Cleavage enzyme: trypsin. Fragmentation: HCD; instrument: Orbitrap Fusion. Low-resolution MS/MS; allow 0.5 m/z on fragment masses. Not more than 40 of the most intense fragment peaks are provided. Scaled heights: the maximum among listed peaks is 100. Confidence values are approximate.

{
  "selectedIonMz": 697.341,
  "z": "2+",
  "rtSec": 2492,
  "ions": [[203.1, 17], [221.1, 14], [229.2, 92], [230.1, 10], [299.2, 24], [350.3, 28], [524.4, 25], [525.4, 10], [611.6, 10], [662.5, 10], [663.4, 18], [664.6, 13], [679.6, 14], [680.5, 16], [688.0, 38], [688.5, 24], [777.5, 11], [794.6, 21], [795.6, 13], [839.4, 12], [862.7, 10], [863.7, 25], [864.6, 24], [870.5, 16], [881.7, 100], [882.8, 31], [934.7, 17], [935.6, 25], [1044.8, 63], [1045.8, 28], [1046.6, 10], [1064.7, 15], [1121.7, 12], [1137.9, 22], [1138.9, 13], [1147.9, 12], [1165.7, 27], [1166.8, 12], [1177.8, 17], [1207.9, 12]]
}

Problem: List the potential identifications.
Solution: {"GEYYSNRPPTPL": "99%"}

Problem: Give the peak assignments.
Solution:
- y2+, 229.2
- b3+, 350.3
- y5+, 524.4
- y5+ 13C, 525.4
- y6+, 680.5
- p-H2O++, 688.0
- y7-NH3+, 777.5
- y7+, 794.6
- y7+ 13C, 795.6
- y8-H2O+, 863.7
- b7+, 870.5
- y8+, 881.7
- y8+ 13C, 882.8
- y9+, 1044.8
- y9+ 13C, 1045.8
- b9+, 1064.7
- b10+, 1165.7
- b10+ 13C, 1166.8
- y10+, 1207.9

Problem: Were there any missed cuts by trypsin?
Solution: No missed cleavages.

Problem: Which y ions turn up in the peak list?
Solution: y2, y5, y6, y7, y8, y9 and y10.

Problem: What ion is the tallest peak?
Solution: m/z 881.7 is labelled y8+, which refers to the last 8 residues (SNRPPTPL), charge 1+.

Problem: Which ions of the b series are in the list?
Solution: b3, b7, b9 and b10.